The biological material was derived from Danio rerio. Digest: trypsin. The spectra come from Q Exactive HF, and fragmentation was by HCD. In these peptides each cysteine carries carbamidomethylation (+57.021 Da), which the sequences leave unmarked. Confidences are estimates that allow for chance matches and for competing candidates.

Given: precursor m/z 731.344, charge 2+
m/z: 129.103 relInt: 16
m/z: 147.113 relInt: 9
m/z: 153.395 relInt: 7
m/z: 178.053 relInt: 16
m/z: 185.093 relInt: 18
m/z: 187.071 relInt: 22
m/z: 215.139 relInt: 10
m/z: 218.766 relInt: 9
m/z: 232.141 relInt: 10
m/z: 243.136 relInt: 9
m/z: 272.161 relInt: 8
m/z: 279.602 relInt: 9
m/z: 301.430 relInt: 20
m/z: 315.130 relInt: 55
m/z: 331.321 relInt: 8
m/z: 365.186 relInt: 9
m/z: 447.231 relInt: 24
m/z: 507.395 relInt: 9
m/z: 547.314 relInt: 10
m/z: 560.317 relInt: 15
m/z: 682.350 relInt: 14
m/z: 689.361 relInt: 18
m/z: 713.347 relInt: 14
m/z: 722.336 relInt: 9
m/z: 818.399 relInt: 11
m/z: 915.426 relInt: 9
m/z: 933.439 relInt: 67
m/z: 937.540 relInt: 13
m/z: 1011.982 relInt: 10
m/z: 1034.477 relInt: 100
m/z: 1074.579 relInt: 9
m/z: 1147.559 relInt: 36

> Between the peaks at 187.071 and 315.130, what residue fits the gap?
That is a gap of 128.059, so it matches glutamine (Q) (residue mass 128.059).

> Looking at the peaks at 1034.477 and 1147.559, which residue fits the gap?
For a gap of 113.082, the match is leucine or isoleucine (L/I), with residue mass 113.084.

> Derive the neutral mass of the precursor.
Applying (m/z − 1.00728) × 2 yields 1460.673 Da.

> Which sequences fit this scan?
ADQLTDEELSQGR - 0.99

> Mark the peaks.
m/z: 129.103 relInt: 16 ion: ?
m/z: 147.113 relInt: 9 ion: ?
m/z: 153.395 relInt: 7 ion: ?
m/z: 178.053 relInt: 16 ion: ?
m/z: 185.093 relInt: 18 ion: ?
m/z: 187.071 relInt: 22 ion: b2
m/z: 215.139 relInt: 10 ion: internal LT
m/z: 218.766 relInt: 9 ion: ?
m/z: 232.141 relInt: 10 ion: y2
m/z: 243.136 relInt: 9 ion: internal EL
m/z: 272.161 relInt: 8 ion: ?
m/z: 279.602 relInt: 9 ion: ?
m/z: 301.430 relInt: 20 ion: ?
m/z: 315.130 relInt: 55 ion: b3
m/z: 331.321 relInt: 8 ion: ?
m/z: 365.186 relInt: 9 ion: ?
m/z: 447.231 relInt: 24 ion: y4
m/z: 507.395 relInt: 9 ion: ?
m/z: 547.314 relInt: 10 ion: ?
m/z: 560.317 relInt: 15 ion: y5
m/z: 682.350 relInt: 14 ion: ?
m/z: 689.361 relInt: 18 ion: y6
m/z: 713.347 relInt: 14 ion: ?
m/z: 722.336 relInt: 9 ion: p-H2O(2+)
m/z: 818.399 relInt: 11 ion: y7
m/z: 915.426 relInt: 9 ion: y8-H2O
m/z: 933.439 relInt: 67 ion: y8
m/z: 937.540 relInt: 13 ion: ?
m/z: 1011.982 relInt: 10 ion: ?
m/z: 1034.477 relInt: 100 ion: y9
m/z: 1074.579 relInt: 9 ion: ?
m/z: 1147.559 relInt: 36 ion: y10

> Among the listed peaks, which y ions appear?
y2, y4, y5, y6, y7, y8, y9 and y10.

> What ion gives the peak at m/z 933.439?
You are looking at y8 at m/z 933.439, which corresponds to the last 8 residues (DEELSQGR), charge 1+.

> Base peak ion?
The annotation at m/z 1034.477 is y9, which stands for the last 9 residues (TDEELSQGR), charge 1+.